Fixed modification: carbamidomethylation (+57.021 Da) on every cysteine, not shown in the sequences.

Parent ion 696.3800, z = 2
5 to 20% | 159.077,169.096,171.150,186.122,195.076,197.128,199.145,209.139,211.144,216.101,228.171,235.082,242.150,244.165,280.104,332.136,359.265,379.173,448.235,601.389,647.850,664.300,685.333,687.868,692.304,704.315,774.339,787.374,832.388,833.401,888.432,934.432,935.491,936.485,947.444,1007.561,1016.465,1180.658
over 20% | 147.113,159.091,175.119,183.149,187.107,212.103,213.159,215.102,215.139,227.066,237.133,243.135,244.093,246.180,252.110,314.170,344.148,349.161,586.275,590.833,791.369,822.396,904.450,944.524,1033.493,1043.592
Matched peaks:
147.113,y1 +K
246.180,y2 +V
359.265,y3 +I
601.389,y5 +LE
944.524,y8 +DEV
1043.592,y9 +V
1180.658,y10 +H
590.833,y10²⁺
647.850,y11²⁺ +N
212.103,b2 +PN
349.161,b3 +H
448.235,b4 +V
692.304,b6 +DE
791.369,b7 +V
904.450,b8 +L
1033.493,b9 +E
228.171,y2-H2O
195.076,b2-NH3
332.136,b3-NH3
774.339,b7-NH3
1016.465,b9-NH3
664.300,a6
687.868,parent-NH3²⁺
187.107,internal-VD-CO
209.139,internal-HV-CO
213.159,internal-VL
215.102,internal-VD
215.139,internal-LE-CO
237.133,internal-HV
243.135,internal-LE
252.110,internal-NH
344.148,internal-VDE
Rank 1: PNHVDEVLEIVK (confidence 0.99)
Calculated monoisotopic mass: 1390.7456 Da
Intensity explained: 60%
Bond coverage: 10 of 11
Protein: thioredoxin-dependent peroxiredoxin (bcp, Q1LLX8)
Location: 140-151
Taxon: Cupriavidus metallidurans
Order not shown by the fragments: D5-E6

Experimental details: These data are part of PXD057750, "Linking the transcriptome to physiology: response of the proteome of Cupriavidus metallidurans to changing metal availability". Source species: Cupriavidus metallidurans CH34. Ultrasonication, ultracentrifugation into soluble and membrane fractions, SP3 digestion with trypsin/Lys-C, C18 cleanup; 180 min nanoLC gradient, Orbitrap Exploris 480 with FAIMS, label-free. Digestion was done with trypsin. The measurements used Orbitrap Exploris 480 as the mass spectrometer and HCD for fragmentation.